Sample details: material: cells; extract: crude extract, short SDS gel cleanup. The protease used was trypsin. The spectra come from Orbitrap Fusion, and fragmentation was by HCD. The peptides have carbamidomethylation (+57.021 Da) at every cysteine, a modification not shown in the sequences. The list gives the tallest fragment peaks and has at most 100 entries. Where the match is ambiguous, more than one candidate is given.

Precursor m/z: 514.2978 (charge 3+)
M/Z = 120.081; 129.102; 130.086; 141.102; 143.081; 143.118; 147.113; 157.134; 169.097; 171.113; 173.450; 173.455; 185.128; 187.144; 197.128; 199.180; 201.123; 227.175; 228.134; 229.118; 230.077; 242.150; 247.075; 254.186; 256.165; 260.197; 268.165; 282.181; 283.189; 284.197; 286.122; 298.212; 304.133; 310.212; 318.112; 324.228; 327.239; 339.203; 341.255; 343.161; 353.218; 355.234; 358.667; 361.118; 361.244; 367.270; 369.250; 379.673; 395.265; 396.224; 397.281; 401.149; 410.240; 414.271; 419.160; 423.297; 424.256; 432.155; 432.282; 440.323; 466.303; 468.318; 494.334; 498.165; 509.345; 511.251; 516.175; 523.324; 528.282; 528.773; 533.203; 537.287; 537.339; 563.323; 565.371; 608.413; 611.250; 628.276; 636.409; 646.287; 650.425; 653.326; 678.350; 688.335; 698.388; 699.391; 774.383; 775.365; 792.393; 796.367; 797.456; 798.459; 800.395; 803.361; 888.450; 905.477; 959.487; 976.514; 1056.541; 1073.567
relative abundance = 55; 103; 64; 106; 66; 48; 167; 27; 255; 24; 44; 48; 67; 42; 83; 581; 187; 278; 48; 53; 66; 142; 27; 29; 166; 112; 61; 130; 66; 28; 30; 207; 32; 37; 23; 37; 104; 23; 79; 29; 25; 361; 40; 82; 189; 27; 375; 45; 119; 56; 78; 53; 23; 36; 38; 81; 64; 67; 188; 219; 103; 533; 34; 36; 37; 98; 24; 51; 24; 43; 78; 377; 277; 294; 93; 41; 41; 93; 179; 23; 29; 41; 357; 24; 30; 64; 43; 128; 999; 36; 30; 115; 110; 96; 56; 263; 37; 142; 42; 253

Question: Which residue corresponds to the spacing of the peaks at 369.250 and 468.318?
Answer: The gap comes to 99.068. The residue that fits is valine (V), residue mass 99.068.

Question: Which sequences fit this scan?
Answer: LLAAVPAINDMATIK (99%)

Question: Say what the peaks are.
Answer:
129.102 → y1-H2O
130.086 → y1-NH3
141.102 → int PA-CO
143.081 → int AA
143.118 → int AV-CO
147.113 → y1
157.134 → int LA-CO
169.097 → int PA
171.113 → int AV
185.128 → int LA
197.128 → int VP
199.180 → a2
227.175 → b2
228.134 → int IN
230.077 → int ND
242.150 → int AAV
247.075 → int DM
256.165 → int LAA
260.197 → y2
268.165 → int AVP
282.181 → int PAI
286.122 → int MAT-H2O
298.212 → b3
304.133 → int MAT
318.112 → int DMA
339.203 → int AAVP
341.255 → a4
343.161 → int IND
355.234 → int LAAV
361.118 → int NDM
361.244 → y3
369.250 → b4
396.224 → int PAIN
414.271 → y4-H2O
419.160 → int DMAT
432.155 → int NDMA
432.282 → y4
440.323 → a5
468.318 → b5
511.251 → int PAIND
528.282 → y10-H2O++
528.773 → y10-NH3++
537.287 → y10++
563.323 → y5
565.371 → b6
608.413 → a7
636.409 → b7
678.350 → y6
774.383 → y7-H2O
775.365 → y7-NH3
792.393 → y7
888.450 → y8-NH3
905.477 → y8
959.487 → y9-NH3
976.514 → y9
1056.541 → y10-NH3
1073.567 → y10

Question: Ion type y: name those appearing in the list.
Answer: y1, y2, y3, y4, y5, y6, y7, y8, y9 and y10.

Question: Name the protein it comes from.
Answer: L-asparagine amidohydrolase (ansB, A0A2D3WDS0, Sulfurospirillum cavolei), residues 55 to 69; number of other genes with the same peptide: 1.